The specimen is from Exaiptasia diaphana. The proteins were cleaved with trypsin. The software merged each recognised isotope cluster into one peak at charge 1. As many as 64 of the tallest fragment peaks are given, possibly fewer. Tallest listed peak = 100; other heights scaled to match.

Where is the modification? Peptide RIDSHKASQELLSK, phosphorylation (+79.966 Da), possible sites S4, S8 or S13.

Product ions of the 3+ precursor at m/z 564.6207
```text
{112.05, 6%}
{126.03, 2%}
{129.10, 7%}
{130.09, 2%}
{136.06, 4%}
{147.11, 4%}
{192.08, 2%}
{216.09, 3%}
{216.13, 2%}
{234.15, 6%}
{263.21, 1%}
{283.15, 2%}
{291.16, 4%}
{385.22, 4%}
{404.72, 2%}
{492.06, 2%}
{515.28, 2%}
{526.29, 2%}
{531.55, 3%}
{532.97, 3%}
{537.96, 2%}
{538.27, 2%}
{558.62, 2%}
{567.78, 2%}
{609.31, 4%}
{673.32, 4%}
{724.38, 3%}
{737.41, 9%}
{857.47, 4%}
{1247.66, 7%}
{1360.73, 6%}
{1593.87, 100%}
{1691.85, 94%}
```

The observation of b7^2 at 404.72, b5 at 609.31 and b6 at 737.41 is consistent with S8 and inconsistent with S4. y2 at 234.15 and b11^2 at 673.32 can be explained by S8 but not by S13. The residue carrying it is S8: RIDSHKAS(ph)QELLSK.

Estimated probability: 99%
Peak annotations:
1691.85 prec
737.41 b6
129.10 y1-H2O
1247.66 b11-H3PO4
1360.73 b12-H3PO4
234.15 y2
147.11 y1
609.31 b5
673.32 b11^2
385.22 b3
857.47 y8-H3PO4
724.38 b13-H3PO4^2
404.72 b7^2
130.09 y1-NH3
567.78 b10-H3PO4^2
216.13 y2-H2O
558.62 prec-H2O^3